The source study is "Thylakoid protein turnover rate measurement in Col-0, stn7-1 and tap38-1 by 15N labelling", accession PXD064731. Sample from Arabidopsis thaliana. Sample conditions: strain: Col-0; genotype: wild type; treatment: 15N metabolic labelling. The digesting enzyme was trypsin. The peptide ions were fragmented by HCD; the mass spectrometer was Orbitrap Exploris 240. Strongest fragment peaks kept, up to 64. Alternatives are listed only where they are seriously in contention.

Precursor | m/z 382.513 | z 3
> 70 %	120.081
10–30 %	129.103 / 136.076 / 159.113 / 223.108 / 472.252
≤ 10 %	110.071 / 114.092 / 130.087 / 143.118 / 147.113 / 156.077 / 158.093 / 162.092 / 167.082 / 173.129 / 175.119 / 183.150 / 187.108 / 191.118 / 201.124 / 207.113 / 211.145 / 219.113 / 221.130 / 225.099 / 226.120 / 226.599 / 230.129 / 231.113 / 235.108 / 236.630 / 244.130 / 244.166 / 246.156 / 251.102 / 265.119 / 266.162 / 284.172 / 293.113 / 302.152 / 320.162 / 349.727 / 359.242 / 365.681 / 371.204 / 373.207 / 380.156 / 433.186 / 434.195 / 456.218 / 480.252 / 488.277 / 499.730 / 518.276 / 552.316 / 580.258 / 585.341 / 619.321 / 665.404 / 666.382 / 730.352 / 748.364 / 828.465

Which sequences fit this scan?
FSYETFSHK
Estimated probability: 99%

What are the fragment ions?
| m/z | ion |
|---|---|
| 110.071 | immonium H |
| 120.081 | immonium F |
| 129.103 | y1-H2O |
| 130.087 | y1-NH3 |
| 136.076 | immonium Y |
| 147.113 | y1 |
| 207.113 | a2 |
| 223.108 | int(SY-CO) |
| 225.099 | int(SH) |
| 235.108 | b2 |
| 251.102 | int(SY) |
| 265.119 | int(YE-CO) |
| 266.162 | y2-H2O |
| 284.172 | y2 |
| 293.113 | int(YE) |
| 365.681 | y6-H2O 2+ |
| 371.204 | y3 |
| 456.218 | y7 2+ |
| 499.730 | y8 2+ |
| 518.276 | y4 |
| 619.321 | y5 |
| 730.352 | y6-H2O |
| 748.364 | y6 |

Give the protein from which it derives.
Aldehyde dehydrogenase family 3 member I1, chloroplastic (ALDH3I1, Q8W033), residues 493 to 501 (other genes whose proteins hold it: 3).